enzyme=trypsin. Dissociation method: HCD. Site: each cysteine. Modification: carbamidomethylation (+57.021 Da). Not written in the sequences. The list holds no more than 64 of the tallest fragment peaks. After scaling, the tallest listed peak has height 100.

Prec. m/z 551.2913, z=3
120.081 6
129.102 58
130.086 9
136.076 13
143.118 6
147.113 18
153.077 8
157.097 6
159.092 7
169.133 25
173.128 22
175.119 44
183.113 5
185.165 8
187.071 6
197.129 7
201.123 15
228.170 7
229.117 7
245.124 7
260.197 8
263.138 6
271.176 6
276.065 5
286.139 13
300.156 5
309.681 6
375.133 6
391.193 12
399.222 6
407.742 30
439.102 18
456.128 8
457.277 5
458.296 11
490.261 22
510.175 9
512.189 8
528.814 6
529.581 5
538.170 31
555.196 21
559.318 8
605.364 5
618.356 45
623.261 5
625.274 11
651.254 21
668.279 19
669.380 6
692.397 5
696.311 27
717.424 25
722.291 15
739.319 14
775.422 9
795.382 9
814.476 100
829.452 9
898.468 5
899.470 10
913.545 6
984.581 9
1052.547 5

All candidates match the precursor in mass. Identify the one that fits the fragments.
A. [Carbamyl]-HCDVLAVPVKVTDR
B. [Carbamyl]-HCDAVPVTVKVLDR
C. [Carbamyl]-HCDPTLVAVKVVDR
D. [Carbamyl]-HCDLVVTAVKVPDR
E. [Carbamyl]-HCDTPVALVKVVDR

Answer: A
b and y ions matched to peaks: 15 for A, 2 for B, 2 for C, 4 for D and 2 for E.

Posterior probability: 99%
Peak labels: 153.077 is a1, 169.133 is internal VP-28, 173.128 is internal VT-28, 175.119 is y1, 183.113 is internal VT-18, 197.129 is internal VP, 201.123 is internal VT, 228.170 is internal VK, 276.065 is internal CD, 309.681 is y5^2+, 375.133 is internal CDV, 391.193 is y3, 399.222 is internal DVLA, 407.742 is y7^2+, 456.128 is b3, 457.277 is y8^2+, 490.261 is y4, 555.196 is b4, 618.356 is y5, 668.279 is b5, 717.424 is y6, 739.319 is b6, 814.476 is y7, 913.545 is y8, 984.581 is y9